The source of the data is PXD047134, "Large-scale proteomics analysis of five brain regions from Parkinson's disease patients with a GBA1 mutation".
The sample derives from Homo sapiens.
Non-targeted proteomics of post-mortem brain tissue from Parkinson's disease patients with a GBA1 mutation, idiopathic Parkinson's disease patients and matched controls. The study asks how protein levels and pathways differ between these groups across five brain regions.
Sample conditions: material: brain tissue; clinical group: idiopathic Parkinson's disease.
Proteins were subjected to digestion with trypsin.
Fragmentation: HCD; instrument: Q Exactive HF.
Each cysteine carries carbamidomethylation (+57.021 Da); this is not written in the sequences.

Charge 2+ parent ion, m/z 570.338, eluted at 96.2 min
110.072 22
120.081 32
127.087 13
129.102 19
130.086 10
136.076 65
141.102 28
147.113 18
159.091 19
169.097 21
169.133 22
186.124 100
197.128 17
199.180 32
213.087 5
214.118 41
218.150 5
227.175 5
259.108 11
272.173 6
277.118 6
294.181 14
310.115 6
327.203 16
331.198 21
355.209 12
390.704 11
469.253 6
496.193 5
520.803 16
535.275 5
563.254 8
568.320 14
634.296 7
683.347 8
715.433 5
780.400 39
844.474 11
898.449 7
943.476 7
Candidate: VPVEGLTIPSK, probability 99%
Mods: none
Share of listed intensity explained: 20%
Bonds covered: 6 of 10
Precursor neutral mass: 1138.661 Da
Order not fixed by the main ion series: G5-I8, P9-S10
Fragment annotation: y1 = 147.113, y3 = 331.198, y7 = 715.433, y8 = 844.474, y10^2 = 520.803, b2 = 197.128, y1-H2O = 129.102, y1-NH3 = 130.086, a2 = 169.133